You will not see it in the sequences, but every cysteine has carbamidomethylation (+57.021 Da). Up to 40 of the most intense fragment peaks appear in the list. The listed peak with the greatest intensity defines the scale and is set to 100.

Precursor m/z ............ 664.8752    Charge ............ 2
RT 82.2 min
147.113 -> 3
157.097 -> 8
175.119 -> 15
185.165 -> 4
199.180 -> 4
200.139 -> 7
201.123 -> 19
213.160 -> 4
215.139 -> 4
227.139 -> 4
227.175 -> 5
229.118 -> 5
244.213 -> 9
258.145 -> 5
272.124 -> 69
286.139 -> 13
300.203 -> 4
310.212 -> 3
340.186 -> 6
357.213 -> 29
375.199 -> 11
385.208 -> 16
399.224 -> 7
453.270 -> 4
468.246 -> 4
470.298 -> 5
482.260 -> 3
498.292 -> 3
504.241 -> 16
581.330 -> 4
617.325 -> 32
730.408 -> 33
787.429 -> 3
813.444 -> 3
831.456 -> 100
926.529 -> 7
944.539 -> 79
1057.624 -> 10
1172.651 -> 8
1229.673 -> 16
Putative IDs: {"VGDILTLLEAER": "99%"}
Bonds covered: 10 of 11
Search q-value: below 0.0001
Observed mass: 1327.736 Da
Order not fixed by the main ion series: A10-E11
What each peak is: 157.097 b2; 175.119 y1; 199.180 internal-IL-CO; 201.123 internal-DI-CO; 215.139 internal-LT; 227.175 internal-IL; 229.118 internal-DI; 272.124 b3; 286.139 internal-GDI; 357.213 a4; 375.199 y3; 385.208 b4; 399.224 internal-GDIL; 470.298 a5; 498.292 b5; 504.241 y4; 581.330 b6-H2O; 617.325 y5; 730.408 y6; 813.444 y7-H2O; 831.456 y7; 926.529 y8-H2O; 944.539 y8; 1057.624 y9; 1172.651 y10; 1229.673 y11

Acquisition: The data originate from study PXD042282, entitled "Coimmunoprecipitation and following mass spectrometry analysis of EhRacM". The sample analysed here came from Entamoeba histolytica HM-1:IMSS. Conditions of this sample: strain: HM-1:IMSS; material: trophozoites; genotype: empty vector (pEhEx-HA mock); treatment: DSP crosslinking; medium: BIS medium; extract: anti-HA co-immunoprecipitation eluate. Digestion: trypsin. These spectra were measured on Orbitrap Fusion Lumos.